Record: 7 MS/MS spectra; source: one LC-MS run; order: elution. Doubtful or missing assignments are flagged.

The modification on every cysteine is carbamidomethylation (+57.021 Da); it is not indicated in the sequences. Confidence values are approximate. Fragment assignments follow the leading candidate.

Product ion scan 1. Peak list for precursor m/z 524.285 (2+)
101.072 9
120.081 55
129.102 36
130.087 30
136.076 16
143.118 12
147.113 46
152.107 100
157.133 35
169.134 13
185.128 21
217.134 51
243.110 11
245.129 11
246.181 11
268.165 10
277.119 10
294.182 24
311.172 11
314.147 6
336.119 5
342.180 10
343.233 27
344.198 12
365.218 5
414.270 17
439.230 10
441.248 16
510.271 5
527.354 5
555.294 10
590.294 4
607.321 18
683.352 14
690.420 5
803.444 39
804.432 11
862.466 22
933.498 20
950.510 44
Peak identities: 120.081 F immonium, 217.134 a2+, 147.113 y1+, 950.510 y7+, 803.444 y6+, 129.102 y1-H2O+, 130.087 y1-NH3+, 294.182 y2+, 607.321 y5+, 441.248 b3+, 683.352 b5+, 344.198 int(FK(cr)), 311.172 int(K(cr)N), 243.110 int(NQ), 245.129 b2+, 439.230 int(K(cr)NQ), 342.180 b5++, 555.294 b4+, 101.072 Q immonium, 314.147 int(NQA), 510.271 int(K(cr)NQA), 365.218 y3+, 590.294 y5-NH3+
Candidate peptides:
1) PFK(cr)NQAFK: 90%

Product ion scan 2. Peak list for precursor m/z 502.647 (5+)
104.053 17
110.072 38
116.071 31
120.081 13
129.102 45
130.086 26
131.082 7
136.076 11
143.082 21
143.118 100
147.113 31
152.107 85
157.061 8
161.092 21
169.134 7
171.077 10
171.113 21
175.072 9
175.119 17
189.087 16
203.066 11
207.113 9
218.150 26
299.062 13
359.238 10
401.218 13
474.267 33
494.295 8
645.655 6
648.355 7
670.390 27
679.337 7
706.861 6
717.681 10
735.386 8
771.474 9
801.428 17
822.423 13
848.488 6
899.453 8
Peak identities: 143.118 a2+, 129.102 y1-H2O+, 110.072 H immonium, 147.113 y1+, 130.086 y1-NH3+, 218.150 y2+, 171.113 b2+, 161.092 int(ST-CO), 189.087 int(ST), 822.423 y8+, 120.081 F immonium, 171.077 int(ST-H2O), 717.681 y18+++, 175.072 int(SS), 157.061 int(SS-H2O), 899.453 y15++, 735.386 y7+, 679.337 y17+++, 648.355 y6+, 706.861 y12++, 645.655 y16+++
Candidate peptides:
1) AVSTDTHFTHK(cr)AWHSSSETIAK: 90%

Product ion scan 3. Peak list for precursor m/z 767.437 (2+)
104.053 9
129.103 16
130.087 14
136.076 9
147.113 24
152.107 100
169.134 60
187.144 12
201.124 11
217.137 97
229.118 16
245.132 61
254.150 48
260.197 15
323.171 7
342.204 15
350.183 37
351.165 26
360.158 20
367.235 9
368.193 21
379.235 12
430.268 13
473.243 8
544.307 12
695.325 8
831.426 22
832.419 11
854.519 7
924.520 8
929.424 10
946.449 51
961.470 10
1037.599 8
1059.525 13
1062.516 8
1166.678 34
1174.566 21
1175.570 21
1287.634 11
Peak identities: 147.113 y1+, 129.103 y1-H2O+, 130.087 y1-NH3+, 367.235 b3+, 924.520 y9+, 1037.599 y10+
Candidate peptides:
1) LGK(cr)ELALQSGLAHK as its M+1 isotope: 40%
2) LTVELGRTRM(ox)TIK: 20%
The fragments do not clearly separate these candidates.

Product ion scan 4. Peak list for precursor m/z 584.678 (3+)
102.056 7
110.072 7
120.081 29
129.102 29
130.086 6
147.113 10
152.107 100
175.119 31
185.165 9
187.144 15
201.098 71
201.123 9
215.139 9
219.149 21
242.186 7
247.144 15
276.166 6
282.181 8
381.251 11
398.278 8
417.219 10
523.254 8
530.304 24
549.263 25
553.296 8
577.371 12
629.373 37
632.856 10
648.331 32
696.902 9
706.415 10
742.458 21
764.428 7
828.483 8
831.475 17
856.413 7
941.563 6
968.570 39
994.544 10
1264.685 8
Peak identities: 629.373 y5+, 175.119 y1+, 120.081 F immonium, 530.304 y4+, 219.149 a2+, 742.458 y6+, 247.144 b2+, 417.219 y3+, 696.902 y12++, 398.278 int(GKIV)
Candidate peptides:
1) VFIK(cr)PGN(deam)GKIVINQR: 40%

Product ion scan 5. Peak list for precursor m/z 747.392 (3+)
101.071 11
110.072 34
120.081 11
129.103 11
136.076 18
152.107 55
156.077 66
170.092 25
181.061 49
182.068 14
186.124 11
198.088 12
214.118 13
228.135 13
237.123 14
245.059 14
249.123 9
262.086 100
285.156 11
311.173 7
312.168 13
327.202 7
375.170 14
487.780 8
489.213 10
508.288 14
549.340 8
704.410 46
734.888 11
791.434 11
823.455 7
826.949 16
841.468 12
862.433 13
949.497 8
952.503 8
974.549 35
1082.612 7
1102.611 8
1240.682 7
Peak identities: 262.086 b2+, 156.077 y1+, 704.410 y6+, 110.072 H immonium, 826.949 y15++, 375.170 b3+, 245.059 b2-NH3+, 508.288 y4+, 312.168 y3+, 228.135 int(IN), 214.118 int(NV), 841.468 y7+, 198.088 b2-CH4SO+, 285.156 int(NVA), 186.124 int(NV-CO), 734.888 y13++, 791.434 y14++, 101.071 Q immonium, 489.213 b4+, 952.503 y8-NH3+, 549.340 int(PVK(cr)GV), 1082.612 y9+, 1240.682 y11+, 311.173 b3-CH4SO+, 327.202 int(INV)
Candidate peptides:
1) NM(ox)INVALNNGTLQHPVK(cr)GVH: 90%

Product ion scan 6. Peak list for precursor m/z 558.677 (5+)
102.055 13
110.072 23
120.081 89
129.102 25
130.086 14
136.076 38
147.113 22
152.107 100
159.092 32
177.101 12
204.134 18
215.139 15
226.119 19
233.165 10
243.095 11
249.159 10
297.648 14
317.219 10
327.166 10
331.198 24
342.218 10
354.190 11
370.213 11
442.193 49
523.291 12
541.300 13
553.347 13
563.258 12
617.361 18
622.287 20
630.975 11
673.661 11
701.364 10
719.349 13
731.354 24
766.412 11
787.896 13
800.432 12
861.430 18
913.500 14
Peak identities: 120.081 F immonium, 442.193 b4+, 136.076 Y immonium, 159.092 W immonium, 129.102 y1-H2O+, 331.198 y3+, 731.354 y11++, 110.072 H immonium, 147.113 y1+, 622.287 b6-H2O+, 226.119 b2+, 861.430 y13++, 215.139 int(TL), 130.086 y1-NH3+, 102.055 E immonium, 787.896 y12++, 327.166 b3+
Candidate peptides:
1) PQTDPTLEWFLSHCHIHK(cr)YPSK: 40%

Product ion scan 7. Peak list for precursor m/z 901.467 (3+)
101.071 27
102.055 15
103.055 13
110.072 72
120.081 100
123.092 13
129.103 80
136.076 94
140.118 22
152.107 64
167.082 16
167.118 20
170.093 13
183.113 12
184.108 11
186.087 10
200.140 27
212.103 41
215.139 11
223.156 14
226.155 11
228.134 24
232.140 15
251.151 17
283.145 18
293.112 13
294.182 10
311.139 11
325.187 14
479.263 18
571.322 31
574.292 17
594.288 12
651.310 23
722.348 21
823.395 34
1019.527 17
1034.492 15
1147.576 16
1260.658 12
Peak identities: 120.081 F immonium, 136.076 Y immonium, 129.103 y1-H2O+, 110.072 H immonium, 212.103 int(PN), 823.395 b8+, 101.071 Q immonium, 200.140 int(NI-CO), 228.134 int(NI), 651.310 y6+, 722.348 b7+, 283.145 int(YF-CO), 479.263 y4+, 251.151 int(LH), 574.292 b11++, 1147.576 b11+, 1034.492 b10+, 223.156 int(LH-CO), 325.187 int(PNI), 1260.658 b12+, 594.288 y5+, 184.108 int(PN-CO), 311.139 int(YF), 294.182 y2+, 186.087 int(GQ)
Candidate peptides:
1) ADAVLHDTPNILYFIK(cr)TAGN(deam)GQFK: 40%

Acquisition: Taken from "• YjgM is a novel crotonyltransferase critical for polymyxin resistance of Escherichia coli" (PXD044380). Sample organism: Escherichia coli. The study asks whether lysine crotonylation occurs in Escherichia coli and how the crotonyltransferase YjgM affects polymyxin resistance through crotonylation of PmrA. Crotonylated peptides were enriched from whole-cell protein digests and analysed by LC-MS/MS. Only one wild-type run is deposited here. Whole-cell protein digested with trypsin; crotonyl-lysine peptides enriched with anti-crotonyl resin; nanoLC on a 15 cm C18 column with a 40 min gradient; NSI Q Exactive Plus MS/MS. Conditions of this sample: material: whole-cell protein; genotype: wild type; extract: crotonyl-lysine peptide enrichment. Digestion was done with trypsin. Peptides were fragmented with HCD.